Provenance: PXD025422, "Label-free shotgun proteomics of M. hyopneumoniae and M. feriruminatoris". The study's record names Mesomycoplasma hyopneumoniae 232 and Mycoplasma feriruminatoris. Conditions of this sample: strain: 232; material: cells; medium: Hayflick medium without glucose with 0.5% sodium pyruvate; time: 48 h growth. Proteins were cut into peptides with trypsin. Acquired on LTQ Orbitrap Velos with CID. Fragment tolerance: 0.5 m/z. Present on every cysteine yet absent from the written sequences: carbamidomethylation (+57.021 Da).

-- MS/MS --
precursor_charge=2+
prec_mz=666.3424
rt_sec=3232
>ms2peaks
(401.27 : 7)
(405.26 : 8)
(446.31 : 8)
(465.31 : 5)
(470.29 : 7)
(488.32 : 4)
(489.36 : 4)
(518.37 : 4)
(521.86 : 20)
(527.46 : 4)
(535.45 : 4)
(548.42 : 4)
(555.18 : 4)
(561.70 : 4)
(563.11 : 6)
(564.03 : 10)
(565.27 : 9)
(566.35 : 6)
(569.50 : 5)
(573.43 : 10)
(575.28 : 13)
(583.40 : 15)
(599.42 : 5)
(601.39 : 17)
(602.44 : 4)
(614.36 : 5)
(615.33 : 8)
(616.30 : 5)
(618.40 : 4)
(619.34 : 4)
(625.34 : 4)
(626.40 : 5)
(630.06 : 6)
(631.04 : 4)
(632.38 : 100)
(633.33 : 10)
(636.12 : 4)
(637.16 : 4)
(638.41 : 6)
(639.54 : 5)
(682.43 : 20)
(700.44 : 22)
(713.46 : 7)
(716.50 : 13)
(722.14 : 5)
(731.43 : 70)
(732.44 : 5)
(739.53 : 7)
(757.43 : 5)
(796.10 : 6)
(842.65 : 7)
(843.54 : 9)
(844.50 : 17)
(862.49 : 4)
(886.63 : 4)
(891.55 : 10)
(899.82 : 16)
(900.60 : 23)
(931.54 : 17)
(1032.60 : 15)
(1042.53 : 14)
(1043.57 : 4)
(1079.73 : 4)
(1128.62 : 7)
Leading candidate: GEITSLVGENGAGK
Conf.: very strong
Modified residues: none
Elemental formula: C55H94N16O22
Error: -2.0 ppm
Share of listed intensity explained: 59%
Cleavages seen: 7 of 13
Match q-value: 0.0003
Protein's organism: Mesomycoplasma hyopneumoniae
Precursor neutral mass: 1330.670 Da
Order not fixed by the main ion series: G1-I3, N10-K14
Matched peaks:
446.31	y5+
575.28	y6+
632.38	y7+
731.43	y8+
844.50	y9+
931.54	y10+
1032.60	y11+
401.27	b4+
488.32	b5+
601.39	b6+
700.44	b7+
757.43	b8+
886.63	b9+
614.36	y7-H2O+
615.33	y7-NH3+
713.46	y8-H2O+
470.29	b5-H2O+
583.40	b6-H2O+
682.43	b7-H2O+
739.53	b8-H2O+
573.43	a6+ or y12++
602.44	b6+ 13C
633.33	y7+ 13C
732.44	y8+ 13C